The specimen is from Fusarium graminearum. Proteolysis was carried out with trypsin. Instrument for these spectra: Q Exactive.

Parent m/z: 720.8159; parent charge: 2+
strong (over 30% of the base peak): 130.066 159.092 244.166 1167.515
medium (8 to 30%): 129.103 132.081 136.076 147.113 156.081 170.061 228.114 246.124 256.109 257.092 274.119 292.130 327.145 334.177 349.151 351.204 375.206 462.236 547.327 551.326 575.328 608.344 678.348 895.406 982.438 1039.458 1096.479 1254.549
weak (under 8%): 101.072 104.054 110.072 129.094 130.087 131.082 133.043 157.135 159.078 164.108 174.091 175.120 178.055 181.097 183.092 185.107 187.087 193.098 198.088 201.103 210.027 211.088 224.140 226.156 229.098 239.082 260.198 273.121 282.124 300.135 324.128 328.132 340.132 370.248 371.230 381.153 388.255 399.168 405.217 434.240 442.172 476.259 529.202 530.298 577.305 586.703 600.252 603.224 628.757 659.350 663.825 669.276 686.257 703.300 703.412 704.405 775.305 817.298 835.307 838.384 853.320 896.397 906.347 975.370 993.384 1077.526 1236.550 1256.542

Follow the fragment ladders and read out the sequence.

Precursor m/z 720.8159 at 2+ works out to 1439.617 Da neutral mass.

Series: y; read from: C-terminus; start: water plus a proton (19.018):
y1 147.113: +128.095 = K
y2 244.166: +97.053 = P
y3 375.206: +131.040 = M
y4 476.259: +101.053 = T
y5 577.305: +101.046 = T
y6 678.348: +101.043 = T
y7 838.384: +160.036 = C(+57.02)
y8 895.406: +57.022 = G
y9 982.438: +87.032 = S
y10 1039.458: +57.020 = G
y11 1096.479: +57.021 = G
y12 1167.515: +71.036 = A
y13 1254.549: +87.034 = S
From the last y ion to the whole peptide (MH+): 186.08 = W

We match the spectrum to WSAGGSGC(cam)TTTMPK, calculated mass 1439.617 Da.

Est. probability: 99%
Identified fragments: y1 at 147.11, y2 at 244.17, y3 at 375.21, y4 at 476.26, y5 at 577.31, y6 at 678.35, y7 at 838.38, y8 at 895.41, y9 at 982.44, y10 at 1039.46, y11 at 1096.48, y12 at 1167.52, y13 at 1254.55, b2 at 274.12, y1-H2O at 129.10, y1-NH3 at 130.09, y2-H2O at 226.16, y13-H2O at 1236.55, b2-H2O at 256.11, b3-H2O at 327.15, a2 at 246.12, int. SA-CO at 131.08, int. SA at 159.08, int. SAGG at 273.12, immonium M at 104.05, immonium C(cam) at 133.04, immonium W at 159.09